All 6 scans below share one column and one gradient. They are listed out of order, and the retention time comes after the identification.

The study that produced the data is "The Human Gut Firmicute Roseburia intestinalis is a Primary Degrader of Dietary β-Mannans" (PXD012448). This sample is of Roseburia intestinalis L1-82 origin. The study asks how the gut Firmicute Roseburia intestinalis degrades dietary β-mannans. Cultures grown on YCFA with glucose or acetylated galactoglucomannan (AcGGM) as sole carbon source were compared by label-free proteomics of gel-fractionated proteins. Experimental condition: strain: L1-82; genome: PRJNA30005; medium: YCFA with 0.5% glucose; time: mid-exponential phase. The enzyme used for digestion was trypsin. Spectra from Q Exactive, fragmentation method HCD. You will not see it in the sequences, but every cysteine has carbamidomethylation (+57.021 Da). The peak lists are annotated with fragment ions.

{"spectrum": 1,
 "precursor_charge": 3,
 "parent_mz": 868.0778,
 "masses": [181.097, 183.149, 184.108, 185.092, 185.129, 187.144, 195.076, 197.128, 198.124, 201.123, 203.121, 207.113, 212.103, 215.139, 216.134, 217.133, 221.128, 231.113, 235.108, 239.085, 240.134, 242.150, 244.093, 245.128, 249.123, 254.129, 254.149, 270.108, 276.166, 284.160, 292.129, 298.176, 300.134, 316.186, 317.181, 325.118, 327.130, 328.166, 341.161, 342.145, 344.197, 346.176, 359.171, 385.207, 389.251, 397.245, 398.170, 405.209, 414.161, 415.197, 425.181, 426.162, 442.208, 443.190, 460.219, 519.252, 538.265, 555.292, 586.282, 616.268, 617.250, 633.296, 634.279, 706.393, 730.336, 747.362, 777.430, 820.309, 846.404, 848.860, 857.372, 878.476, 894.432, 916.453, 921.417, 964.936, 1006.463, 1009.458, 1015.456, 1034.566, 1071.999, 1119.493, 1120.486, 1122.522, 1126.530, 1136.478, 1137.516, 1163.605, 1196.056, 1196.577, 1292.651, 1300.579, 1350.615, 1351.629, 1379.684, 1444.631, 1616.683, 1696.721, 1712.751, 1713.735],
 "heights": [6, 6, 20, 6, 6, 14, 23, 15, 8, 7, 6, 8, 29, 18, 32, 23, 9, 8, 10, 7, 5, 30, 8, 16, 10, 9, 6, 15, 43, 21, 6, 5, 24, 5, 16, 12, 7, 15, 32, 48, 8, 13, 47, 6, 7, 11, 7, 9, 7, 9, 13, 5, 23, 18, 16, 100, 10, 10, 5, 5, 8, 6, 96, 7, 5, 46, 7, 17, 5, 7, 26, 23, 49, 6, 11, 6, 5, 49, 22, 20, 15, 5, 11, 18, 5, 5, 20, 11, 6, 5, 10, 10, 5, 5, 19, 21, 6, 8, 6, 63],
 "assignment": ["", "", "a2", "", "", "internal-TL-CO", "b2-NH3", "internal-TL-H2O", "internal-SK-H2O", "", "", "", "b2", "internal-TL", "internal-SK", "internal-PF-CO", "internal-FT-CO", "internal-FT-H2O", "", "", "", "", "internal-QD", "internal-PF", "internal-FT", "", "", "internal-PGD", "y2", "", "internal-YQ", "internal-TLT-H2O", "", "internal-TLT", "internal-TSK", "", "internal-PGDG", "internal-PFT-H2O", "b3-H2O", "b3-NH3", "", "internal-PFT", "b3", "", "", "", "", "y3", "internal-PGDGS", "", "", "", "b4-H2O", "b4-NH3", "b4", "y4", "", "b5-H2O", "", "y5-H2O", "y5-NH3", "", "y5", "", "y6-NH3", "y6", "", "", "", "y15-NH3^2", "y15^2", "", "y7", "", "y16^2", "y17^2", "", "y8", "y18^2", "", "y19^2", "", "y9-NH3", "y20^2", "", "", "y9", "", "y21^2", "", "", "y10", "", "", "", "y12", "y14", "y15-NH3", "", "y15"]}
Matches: {"NPFTLTSKPGDGSYQDFLN(deam)NETR": "95%", "NPFTLTSKPGDGSYQDFLNN(deam)ETR": "5%"}
These differ only in where the modification sits.
RT: 39.1 min

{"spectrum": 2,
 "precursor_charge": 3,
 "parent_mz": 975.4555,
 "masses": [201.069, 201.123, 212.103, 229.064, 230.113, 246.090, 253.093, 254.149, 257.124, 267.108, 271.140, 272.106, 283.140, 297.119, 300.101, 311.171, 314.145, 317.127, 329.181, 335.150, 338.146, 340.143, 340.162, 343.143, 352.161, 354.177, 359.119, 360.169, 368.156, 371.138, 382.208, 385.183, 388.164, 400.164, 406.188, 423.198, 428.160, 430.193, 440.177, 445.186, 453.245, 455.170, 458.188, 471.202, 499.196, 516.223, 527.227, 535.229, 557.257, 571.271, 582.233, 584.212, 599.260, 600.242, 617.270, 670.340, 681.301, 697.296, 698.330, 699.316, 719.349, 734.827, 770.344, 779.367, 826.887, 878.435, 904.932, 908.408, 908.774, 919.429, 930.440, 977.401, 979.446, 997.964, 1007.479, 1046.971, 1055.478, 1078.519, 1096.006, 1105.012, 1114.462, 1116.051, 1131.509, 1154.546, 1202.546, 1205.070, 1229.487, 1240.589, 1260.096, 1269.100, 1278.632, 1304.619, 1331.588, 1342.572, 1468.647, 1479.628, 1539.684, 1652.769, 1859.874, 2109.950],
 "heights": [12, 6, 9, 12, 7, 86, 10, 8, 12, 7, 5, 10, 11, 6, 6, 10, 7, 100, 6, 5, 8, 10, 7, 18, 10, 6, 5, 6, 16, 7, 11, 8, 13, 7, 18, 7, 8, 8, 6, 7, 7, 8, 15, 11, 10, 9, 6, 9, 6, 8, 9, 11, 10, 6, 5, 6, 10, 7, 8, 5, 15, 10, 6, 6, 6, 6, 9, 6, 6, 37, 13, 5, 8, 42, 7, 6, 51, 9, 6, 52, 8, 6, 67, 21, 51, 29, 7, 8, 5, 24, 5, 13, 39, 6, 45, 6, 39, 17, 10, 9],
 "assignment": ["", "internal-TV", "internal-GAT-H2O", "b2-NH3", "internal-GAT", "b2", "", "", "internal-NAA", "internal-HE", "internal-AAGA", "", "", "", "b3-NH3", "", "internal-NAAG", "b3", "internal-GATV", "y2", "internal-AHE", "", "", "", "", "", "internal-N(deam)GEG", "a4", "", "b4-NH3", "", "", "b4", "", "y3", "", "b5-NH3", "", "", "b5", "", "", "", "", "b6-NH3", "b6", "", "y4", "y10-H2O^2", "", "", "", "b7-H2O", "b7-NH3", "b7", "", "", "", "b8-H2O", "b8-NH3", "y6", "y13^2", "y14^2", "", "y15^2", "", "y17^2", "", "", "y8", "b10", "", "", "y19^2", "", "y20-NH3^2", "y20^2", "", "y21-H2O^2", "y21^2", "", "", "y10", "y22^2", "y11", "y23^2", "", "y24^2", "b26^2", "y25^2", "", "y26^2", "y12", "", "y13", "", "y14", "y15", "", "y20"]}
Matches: {"MNAAGATVVN(deam)GEGVIAHEAPDAEALEACR": "98%"}
RT: 35.8 min

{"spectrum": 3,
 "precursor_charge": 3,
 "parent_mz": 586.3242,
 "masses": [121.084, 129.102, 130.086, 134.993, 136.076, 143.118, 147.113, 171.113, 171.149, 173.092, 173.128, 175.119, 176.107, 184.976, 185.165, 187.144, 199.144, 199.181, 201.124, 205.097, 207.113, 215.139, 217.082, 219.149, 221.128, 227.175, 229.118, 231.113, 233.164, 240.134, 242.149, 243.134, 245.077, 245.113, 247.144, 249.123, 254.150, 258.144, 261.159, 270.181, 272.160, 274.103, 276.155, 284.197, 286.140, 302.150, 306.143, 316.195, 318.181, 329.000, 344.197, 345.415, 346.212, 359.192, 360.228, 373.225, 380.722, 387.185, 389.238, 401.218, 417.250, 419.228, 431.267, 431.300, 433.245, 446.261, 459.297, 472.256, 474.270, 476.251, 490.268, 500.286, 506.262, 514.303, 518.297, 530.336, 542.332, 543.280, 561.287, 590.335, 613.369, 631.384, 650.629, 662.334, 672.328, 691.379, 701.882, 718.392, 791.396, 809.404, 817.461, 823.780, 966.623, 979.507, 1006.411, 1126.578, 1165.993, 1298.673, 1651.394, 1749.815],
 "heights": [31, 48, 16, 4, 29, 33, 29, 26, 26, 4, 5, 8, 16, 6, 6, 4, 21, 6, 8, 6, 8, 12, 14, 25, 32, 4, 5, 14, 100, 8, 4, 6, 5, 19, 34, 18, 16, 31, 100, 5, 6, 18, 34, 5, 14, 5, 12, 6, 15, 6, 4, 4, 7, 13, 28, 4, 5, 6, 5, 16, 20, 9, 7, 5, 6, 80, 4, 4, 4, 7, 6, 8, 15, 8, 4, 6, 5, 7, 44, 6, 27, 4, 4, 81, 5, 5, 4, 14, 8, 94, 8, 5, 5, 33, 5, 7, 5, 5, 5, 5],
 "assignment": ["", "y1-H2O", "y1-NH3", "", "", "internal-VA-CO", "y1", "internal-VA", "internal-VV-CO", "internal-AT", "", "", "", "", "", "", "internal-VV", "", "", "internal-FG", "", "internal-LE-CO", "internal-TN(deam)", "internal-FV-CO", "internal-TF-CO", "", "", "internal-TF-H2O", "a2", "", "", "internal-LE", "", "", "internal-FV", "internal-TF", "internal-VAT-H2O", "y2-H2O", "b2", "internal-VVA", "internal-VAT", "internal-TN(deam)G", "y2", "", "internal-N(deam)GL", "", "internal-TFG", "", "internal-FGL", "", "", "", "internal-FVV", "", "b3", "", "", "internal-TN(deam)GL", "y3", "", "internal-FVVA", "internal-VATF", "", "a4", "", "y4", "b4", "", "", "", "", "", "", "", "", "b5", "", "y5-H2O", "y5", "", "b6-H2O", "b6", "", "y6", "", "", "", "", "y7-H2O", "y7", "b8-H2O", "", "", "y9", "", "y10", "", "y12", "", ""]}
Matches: {"IFVVATFGLFTN(deam)GLEK": "99%"}
RT: 64.6 min

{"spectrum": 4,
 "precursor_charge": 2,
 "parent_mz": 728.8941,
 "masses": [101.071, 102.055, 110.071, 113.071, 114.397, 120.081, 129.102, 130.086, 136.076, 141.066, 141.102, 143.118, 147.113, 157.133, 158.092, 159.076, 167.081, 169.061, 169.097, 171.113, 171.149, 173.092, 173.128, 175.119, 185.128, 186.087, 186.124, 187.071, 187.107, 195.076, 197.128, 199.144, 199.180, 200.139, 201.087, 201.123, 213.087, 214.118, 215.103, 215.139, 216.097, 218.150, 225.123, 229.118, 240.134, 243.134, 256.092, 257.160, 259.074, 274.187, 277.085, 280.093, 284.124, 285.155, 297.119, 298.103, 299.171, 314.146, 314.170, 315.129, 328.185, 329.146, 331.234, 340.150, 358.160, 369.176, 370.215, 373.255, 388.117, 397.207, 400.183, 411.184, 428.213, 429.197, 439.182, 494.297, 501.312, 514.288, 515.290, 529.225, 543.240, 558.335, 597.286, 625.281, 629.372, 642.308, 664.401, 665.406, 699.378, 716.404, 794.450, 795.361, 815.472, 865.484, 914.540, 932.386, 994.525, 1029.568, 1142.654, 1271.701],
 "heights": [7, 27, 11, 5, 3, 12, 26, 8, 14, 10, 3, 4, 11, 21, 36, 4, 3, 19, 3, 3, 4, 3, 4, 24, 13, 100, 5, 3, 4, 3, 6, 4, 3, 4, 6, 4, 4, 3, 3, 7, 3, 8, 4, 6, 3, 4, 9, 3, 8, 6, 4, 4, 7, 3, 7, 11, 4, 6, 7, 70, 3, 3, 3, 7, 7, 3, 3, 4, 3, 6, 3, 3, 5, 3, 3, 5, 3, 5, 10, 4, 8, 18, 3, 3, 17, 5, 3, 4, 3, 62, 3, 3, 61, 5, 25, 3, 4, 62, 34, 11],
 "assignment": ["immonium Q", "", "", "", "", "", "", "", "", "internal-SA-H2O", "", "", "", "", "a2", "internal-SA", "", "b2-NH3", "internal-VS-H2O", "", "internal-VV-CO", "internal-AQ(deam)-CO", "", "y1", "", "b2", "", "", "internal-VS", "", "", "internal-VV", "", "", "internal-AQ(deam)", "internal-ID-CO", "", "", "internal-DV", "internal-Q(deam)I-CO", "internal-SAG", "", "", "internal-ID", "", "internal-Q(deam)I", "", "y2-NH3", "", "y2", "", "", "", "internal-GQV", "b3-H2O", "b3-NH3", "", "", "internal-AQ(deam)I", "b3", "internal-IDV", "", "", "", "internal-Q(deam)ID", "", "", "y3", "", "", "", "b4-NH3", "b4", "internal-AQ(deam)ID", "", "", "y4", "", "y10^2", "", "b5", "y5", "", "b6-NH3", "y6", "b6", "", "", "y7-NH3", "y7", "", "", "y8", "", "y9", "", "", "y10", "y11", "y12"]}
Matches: {"NAQ(deam)IDVVSAGQVVR": "99%"}
RT: 29.3 min

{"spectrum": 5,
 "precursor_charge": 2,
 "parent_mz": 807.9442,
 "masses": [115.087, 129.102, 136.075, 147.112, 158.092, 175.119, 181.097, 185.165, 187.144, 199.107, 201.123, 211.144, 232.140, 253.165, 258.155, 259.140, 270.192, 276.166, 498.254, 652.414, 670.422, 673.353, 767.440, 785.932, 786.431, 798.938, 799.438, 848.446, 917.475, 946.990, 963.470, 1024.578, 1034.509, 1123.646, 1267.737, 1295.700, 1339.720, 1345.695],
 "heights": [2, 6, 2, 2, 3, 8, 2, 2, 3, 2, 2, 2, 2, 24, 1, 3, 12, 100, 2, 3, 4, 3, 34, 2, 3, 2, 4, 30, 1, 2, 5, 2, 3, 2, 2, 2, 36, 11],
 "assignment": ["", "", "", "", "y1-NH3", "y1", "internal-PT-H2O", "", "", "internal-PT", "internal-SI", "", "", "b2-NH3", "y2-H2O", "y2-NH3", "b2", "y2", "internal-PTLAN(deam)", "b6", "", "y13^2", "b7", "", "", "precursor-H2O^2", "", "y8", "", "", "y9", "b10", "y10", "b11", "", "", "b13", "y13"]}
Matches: {"IRPTLAN(deam)GSIVTDTR": "99%"}
RT: 24.2 min

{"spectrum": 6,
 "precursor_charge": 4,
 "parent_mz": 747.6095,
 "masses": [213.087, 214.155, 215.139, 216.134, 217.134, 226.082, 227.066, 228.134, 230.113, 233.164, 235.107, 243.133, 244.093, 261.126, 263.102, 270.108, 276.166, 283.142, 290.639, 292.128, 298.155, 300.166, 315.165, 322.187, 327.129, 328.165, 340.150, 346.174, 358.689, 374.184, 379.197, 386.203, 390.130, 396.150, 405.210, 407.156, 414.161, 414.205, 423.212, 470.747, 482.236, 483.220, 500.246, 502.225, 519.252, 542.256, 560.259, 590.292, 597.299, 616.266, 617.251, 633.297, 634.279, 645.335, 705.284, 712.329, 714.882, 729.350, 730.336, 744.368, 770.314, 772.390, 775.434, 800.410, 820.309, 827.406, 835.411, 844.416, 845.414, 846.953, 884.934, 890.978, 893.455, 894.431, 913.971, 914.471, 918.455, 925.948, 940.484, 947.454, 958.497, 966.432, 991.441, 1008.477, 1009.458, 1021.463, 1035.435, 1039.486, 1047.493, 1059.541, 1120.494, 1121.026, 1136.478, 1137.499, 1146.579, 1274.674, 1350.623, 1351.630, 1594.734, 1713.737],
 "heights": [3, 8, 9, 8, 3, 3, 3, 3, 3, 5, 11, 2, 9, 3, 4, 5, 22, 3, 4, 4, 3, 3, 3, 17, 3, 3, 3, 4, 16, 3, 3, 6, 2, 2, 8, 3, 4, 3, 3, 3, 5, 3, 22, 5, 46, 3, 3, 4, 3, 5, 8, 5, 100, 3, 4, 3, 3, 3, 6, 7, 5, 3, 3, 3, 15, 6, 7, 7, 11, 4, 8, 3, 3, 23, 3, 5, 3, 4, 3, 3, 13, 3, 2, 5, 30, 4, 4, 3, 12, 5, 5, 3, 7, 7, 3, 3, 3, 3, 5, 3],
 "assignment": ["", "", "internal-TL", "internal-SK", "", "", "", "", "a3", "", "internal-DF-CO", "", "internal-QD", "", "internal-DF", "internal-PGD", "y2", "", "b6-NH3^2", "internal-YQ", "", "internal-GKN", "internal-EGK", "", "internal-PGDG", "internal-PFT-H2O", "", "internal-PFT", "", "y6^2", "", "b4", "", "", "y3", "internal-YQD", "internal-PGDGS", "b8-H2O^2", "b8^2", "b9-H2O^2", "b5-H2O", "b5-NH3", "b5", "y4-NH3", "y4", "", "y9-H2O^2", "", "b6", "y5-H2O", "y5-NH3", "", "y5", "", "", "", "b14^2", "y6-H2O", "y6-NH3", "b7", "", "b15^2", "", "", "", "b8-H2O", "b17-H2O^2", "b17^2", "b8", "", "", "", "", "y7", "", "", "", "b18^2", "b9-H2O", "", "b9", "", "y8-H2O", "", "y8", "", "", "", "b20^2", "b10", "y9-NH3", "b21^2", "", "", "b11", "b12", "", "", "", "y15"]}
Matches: {"AEGKNPFTLTSKPGDGSYQDFLN(deam)NETR": "98%"}
RT: 33.3 min